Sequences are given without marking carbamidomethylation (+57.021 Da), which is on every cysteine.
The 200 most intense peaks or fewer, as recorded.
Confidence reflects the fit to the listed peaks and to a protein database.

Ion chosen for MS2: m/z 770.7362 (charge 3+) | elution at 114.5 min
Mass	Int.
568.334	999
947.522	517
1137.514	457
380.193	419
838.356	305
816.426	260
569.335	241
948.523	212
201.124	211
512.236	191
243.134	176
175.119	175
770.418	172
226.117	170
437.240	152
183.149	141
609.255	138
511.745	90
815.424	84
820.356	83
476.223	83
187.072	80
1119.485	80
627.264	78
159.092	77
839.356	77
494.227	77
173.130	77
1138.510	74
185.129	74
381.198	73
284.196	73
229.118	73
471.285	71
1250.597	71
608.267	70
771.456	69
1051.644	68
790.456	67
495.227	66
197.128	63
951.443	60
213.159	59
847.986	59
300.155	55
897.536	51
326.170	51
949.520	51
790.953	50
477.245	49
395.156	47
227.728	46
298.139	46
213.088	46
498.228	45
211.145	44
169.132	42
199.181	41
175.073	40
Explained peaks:
ion	m/z
internal-IP-28	183.149
internal-IA	185.129
internal-GE	187.072
internal-EV-28	201.124
internal-IP	211.145
internal-DP	213.088
b2	226.117
internal-EV	229.118
y2-18	243.134
internal-DIA	300.155
internal-PDI	326.170
internal-PGPQ	380.193
internal-PGPQ isotope	381.198
b4-17	395.156
internal-PPLE	437.240
y4	471.285
internal-PGPQP	477.245
b5-17	494.227
internal-PDIAD	512.236
y5	568.334
y5 isotope	569.335
b6-18	608.267
b6-17	609.255
b8-18	820.356
b8	838.356
b8 isotope	839.356
y9	947.522
y9 isotope	948.523
y9 2nd isotope	949.520
b9	951.443
b11-18	1119.485
b11	1137.514
b11 isotope	1138.510
b12	1250.597
Ranked matches:
* QPGEVDPDIADIIPGPQPPLEI 0.90
Mods: none
Molecular formula: C104H164N24O35
Precursor error: +3.3 ppm
Share of listed intensity explained: 74%
Bond coverage: 8 of 21
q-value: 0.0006
Species: Myxococcus xanthus

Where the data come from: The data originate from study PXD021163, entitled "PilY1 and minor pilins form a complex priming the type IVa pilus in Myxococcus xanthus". The material is from Myxococcus xanthus DK 1622. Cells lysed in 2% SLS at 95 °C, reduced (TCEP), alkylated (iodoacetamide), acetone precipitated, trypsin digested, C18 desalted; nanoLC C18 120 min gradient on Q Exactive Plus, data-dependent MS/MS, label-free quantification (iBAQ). Conditions of this sample: strain: DK1622 derivative. The proteins had been digested by trypsin.